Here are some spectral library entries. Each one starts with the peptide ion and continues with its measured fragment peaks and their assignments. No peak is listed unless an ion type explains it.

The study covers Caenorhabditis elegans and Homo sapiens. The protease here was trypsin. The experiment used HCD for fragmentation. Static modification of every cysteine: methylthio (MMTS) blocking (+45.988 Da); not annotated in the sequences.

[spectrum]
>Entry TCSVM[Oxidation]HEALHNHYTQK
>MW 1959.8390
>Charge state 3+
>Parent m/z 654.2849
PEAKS
110.0717: 704 [immonium H]
129.1025: 818 [y1-H2O]
130.0865: 297 [y1-NH3]
136.0759: 121 [immonium Y]
147.1130: 330 [y1]
159.1129: 188 [internal SV-CO]
187.1079: 110 [internal SV]
223.0571: 999 [a2]
230.1138: 95 [internal TQ]
251.0519: 358 [b2]
252.1093: 106 [internal HN]
257.1606: 109 [y2-H2O]
258.1451: 192 [y2-NH3]
275.1716: 128 [y2]
320.0733: 212 [b3-H2O]
338.0837: 175 [b3]
376.2191: 323 [y3]
464.2257: 102 [y7 2+]
539.2826: 207 [y4]
676.3413: 221 [y5]
689.3373: 352 [y11 2+]
730.8550: 246 [y12-CH4SO 2+]
762.8547: 200 [y12 2+]
790.3845: 300 [y6]
823.9039: 330 [y14-CH4SO 2+]
847.3972: 106 [y14-NH3 2+]
855.9041: 206 [y14 2+]
927.4430: 238 [y7]
1111.5640: 196 [y9]
1240.6079: 120 [y10]
Confidence: 98%

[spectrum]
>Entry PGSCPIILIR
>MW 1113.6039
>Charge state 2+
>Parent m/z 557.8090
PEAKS
127.0865: 172 [a2]
155.0814: 492 [b2]
175.1188: 242 [y1]
183.1490: 35 [internal PI-CO]
211.1438: 67 [internal PI]
224.1025: 137 [b3-H2O]
242.1134: 437 [b3]
271.1760: 32 [y2-NH3]
288.2022: 72 [y2]
324.2265: 36 [internal PII]
362.7564: 34 [y6 2+]
363.1153: 197 [a4]
373.0991: 84 [b4-H2O]
391.1103: 78 [b4]
401.2860: 121 [y3]
437.3129: 34 [internal PIIL]
514.3724: 144 [y4]
627.4529: 101 [y5]
724.5066: 999 [y6]
873.5037: 229 [y7]
960.5347: 377 [y8]
1017.5565: 893 [y9]
Confidence: 99%

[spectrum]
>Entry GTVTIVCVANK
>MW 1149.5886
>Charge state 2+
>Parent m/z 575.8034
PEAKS
129.1026: 569 [y1-H2O]
131.0819: 230 [a2]
141.0662: 190 [b2-H2O]
147.1130: 266 [y1]
159.0767: 344 [b2]
240.1347: 582 [b3-H2O]
261.1561: 508 [y2]
314.2074: 171 [internal VTI]
315.1669: 362 [y3-NH3]
332.1930: 536 [y3]
341.1824: 498 [b4-H2O]
359.1934: 222 [b4]
431.2622: 249 [y4]
580.2593: 568 [y5]
679.3277: 999 [y6]
792.4114: 414 [y7]
893.4588: 519 [y8]
Confidence: 99%